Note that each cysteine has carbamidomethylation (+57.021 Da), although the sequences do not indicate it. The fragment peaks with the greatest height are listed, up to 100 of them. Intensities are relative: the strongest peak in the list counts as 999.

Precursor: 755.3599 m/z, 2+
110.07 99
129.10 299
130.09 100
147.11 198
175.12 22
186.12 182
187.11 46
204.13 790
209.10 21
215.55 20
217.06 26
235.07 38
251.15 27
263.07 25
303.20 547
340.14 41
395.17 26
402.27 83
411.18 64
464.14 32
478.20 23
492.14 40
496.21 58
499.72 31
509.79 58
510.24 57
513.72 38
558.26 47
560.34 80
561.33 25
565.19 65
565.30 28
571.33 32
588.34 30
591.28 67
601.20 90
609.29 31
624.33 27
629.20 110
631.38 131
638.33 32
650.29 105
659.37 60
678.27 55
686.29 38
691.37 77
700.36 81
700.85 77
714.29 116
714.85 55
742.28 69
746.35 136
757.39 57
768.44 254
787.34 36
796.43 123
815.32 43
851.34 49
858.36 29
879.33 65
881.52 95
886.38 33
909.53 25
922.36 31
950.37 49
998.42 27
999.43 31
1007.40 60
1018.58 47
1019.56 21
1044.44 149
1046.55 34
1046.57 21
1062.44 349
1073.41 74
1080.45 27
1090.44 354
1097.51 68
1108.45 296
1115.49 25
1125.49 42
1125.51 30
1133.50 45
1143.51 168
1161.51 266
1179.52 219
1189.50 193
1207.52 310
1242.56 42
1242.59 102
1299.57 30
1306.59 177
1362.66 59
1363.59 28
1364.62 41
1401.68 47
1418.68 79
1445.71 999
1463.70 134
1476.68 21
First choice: M(ox)S(fo)GGDHIHAGTVVGK (65%); else something else (35%)
Precursor neutral mass: 1508.705 Da
Fragment annotation: 110.07 (immonium H) | 129.10 (y_1-18) | 130.09 (y_1-17) | 147.11 (y_1) | 186.12 (y_2-18) | 187.11 (y_2-17) | 204.13 (y_2) | 209.10 (HA internal) | 235.07 (a_2) | 251.15 (HI internal) | 263.07 (b_2) | 303.20 (y_3) | 402.27 (y_4) | 464.14 (a_5) | 492.14 (b_5) | 509.79 (y_10(2+)) | 560.34 (y_6) | 601.20 (a_6) | 624.33 (y_13(2+)) | 629.20 (b_6) | 631.38 (y_7) | 714.29 (a_7) | 742.28 (b_7) | 746.35 (precursor-18(2+)) | 768.44 (y_8) | 879.33 (b_8) | 881.52 (y_9) | 886.38 (b_9-64) | 950.37 (b_9) | 1007.40 (b_10) | 1018.58 (y_10) | 1080.45 (a_11) | 1090.44 (b_11-18) | 1108.45 (b_11) | 1143.51 (b_12-64) | 1179.52 (a_12) | 1189.50 (b_12-18) | 1207.52 (b_12) | 1242.59 (b_13-64) | 1306.59 (b_13) | 1362.66 (y_14) | 1363.59 (b_14)

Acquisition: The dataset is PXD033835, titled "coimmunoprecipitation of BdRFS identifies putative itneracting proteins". The sample is from Brachypodium distachyon. Recorded for this sample: material: leaf; health: healthy; extract: co-immunoprecipitation eluate, in-gel trypsin digest. Proteins were cut into peptides with trypsin. Instrument | Q Exactive HF. Fragment peaks have been charge-reduced to 1+ wherever their charge could be determined.